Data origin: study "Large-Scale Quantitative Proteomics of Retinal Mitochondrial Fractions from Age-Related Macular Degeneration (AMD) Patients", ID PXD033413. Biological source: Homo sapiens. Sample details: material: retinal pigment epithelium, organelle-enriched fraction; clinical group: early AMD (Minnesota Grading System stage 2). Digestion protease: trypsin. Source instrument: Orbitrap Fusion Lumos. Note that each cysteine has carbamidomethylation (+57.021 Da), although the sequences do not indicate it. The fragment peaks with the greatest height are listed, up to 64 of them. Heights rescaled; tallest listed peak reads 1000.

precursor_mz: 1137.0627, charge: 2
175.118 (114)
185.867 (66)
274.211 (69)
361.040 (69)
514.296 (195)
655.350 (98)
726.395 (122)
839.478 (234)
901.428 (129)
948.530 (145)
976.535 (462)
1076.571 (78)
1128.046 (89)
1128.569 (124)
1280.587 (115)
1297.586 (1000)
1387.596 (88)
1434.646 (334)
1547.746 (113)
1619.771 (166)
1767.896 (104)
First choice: HKELFALHPSPDEEEPIER, high, 90%
PTMs: none
Calculated monoisotopic mass: 2272.1124 Da
Error: -0.7 ppm
Organism: Homo sapiens
Observed mass: 2272.111 Da
Residues the ladder does not order: H1-F5, P9-D12, P16-E18
Marked peaks:
175.118 (114) "y1"
185.867 (66) "?"
274.211 (69) "?"
361.040 (69) "?"
514.296 (195) "y4"
655.350 (98) "b5"
726.395 (122) "b6"
839.478 (234) "b7"
901.428 (129) "y7"
948.530 (145) "?"
976.535 (462) "b8"
1076.571 (78) "?"
1128.046 (89) "prec-H2O 2+"
1128.569 (124) "prec-NH3 2+"
1280.587 (115) "?"
1297.586 (1000) "y11"
1387.596 (88) "?"
1434.646 (334) "y12"
1547.746 (113) "y13"
1619.771 (166) "?"
1767.896 (104) "?"